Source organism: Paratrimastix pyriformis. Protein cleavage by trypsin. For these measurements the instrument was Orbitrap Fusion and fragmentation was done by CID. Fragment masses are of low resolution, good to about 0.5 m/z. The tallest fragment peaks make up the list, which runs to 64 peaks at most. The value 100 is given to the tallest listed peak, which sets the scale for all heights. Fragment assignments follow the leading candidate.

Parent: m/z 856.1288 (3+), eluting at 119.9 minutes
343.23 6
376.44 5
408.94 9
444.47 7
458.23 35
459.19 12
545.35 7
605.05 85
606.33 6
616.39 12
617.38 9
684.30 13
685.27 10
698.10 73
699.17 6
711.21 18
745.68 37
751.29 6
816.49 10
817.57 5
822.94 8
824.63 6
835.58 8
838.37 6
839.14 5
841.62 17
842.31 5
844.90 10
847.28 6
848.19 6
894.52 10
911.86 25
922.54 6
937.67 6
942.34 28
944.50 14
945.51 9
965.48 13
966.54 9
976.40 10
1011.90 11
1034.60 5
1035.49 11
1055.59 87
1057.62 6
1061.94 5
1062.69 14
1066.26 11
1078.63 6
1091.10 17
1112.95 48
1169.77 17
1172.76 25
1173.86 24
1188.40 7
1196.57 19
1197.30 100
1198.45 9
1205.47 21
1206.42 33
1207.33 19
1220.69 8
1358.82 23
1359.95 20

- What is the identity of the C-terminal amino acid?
  Arginine [R].

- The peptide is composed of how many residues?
  22 residues long.

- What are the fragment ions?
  {"458.23": "y4", "684.30": "y6", "605.05": "y11 2+", "698.10": "y13 2+", "911.86": "y17 2+", "976.40": "y18 2+", "1011.90": "y19 2+", "1112.95": "y21 2+", "343.23": "b1", "444.47": "b2", "545.35": "b3", "616.39": "b4", "745.68": "b5", "816.49": "b6", "408.94": "b6 2+", "944.50": "b7", "1057.62": "b8", "1172.76": "b9", "1358.82": "b11", "942.34": "b16 2+", "1196.57": "b21 2+", "894.52": "y8-NH3", "1078.63": "y10-NH3", "459.19": "y4 isotope", "817.57": "b6 isotope", "945.51": "b7 isotope", "1359.95": "b11 isotope"}

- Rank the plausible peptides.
  1. [TMT6plex]-LTTAEAQLDADLLAARPEAPDR - 0.99

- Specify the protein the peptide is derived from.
  DmX protein 2 (PAPYR_9463, A0ABQ8UBZ1), residues 2632 to 2653.